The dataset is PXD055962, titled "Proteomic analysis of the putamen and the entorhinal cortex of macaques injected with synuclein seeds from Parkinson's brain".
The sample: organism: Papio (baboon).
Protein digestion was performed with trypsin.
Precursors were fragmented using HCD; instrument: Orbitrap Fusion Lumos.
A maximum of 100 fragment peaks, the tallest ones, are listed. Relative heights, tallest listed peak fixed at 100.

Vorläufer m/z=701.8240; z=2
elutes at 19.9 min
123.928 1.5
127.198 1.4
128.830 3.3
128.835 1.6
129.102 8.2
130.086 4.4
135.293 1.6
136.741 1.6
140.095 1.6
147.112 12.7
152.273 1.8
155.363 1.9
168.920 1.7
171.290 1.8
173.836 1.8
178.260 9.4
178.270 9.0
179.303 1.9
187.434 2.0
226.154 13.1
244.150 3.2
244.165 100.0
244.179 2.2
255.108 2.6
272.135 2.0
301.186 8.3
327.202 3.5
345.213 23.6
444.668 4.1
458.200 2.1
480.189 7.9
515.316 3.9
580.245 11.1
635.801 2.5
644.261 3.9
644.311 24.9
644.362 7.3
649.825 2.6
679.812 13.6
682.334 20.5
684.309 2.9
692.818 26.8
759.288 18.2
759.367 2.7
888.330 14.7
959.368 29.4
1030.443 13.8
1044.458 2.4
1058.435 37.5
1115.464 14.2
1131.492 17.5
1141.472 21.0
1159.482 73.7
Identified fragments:
ion	m/z
y2	244.165
b11	1159.482
b10	1058.435
b9	959.368
parent-H2O^2+	692.818
y12^2+	644.311
y3	345.213
b11-H2O	1141.472
b7	759.288
a11	1131.492
b8	888.330
a10	1030.443
y2-H2O	226.154
y1	147.112
b11^2+	580.245
y1-H2O	129.102
b9^2+	480.189
y6	644.362
y1-NH3	130.086
b8^2+	444.668
y5	515.316
b6	644.261
y3-H2O	327.202
b2-NH3	255.108
y12-NH3^2+	635.801
b4	458.200
b2	272.135
Possible identities:
  DRGEGEDEAVTPK (confidence 99%)
Modifications: none; Mass error: -2.7 ppm; Intensity explained: 81%; Cleavages seen: 10 of 12; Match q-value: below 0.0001